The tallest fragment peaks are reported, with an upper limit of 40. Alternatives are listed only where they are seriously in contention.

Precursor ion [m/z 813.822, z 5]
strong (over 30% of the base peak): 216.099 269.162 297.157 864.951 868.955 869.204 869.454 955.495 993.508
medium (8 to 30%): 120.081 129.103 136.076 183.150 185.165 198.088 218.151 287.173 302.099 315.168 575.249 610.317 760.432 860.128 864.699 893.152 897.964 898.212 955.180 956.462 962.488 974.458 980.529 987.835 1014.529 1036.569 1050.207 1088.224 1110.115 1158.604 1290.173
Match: GGTVYDPLNGIDGEVMDIFIKDGKIVENLSDGELKDAK 0.90
Chemical formula: C178H286N44O62S; Calculated monoisotopic mass: 4064.0300 Da; Matched intensity: 52%; Cleavages seen: 14 of 37; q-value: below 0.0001; Species: Methanococcus maripaludis; Observed mass: 4064.074 Da
Assignments:
* 218.151 = y2
* 760.432 = y7
* 962.488 = y9
* 1036.569 = y19(2+)
* 1110.115 = y20(2+)
* 860.128 = y23(3+)
* 893.152 = y24(3+)
* 955.180 = y26(3+)
* 993.508 = y27(3+)
* 1050.207 = y29(3+)
* 1088.224 = y30(3+)
* 216.099 = b3
* 315.168 = b4
* 974.458 = b10
* 129.103 = y1-H2O
* 198.088 = b3-H2O
* 297.157 = b4-H2O
* 575.249 = b6-H2O
* 956.462 = b10-H2O
* 287.173 = a4
* 302.099 = internal DGE
* 120.081 = F immonium
* 136.076 = Y immonium

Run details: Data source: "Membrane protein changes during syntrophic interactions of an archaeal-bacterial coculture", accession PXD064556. Species in the dataset: Nitratidesulfovibrio vulgaris str. Hildenborough and Methanococcus maripaludis S2. Sample conditions: material: whole cells; medium: CCMA medium, anaerobic, 37 °C; time: stationary phase. Protease for the digest: trypsin. Precursors were fragmented using HCD; instrument: Orbitrap Exploris 480.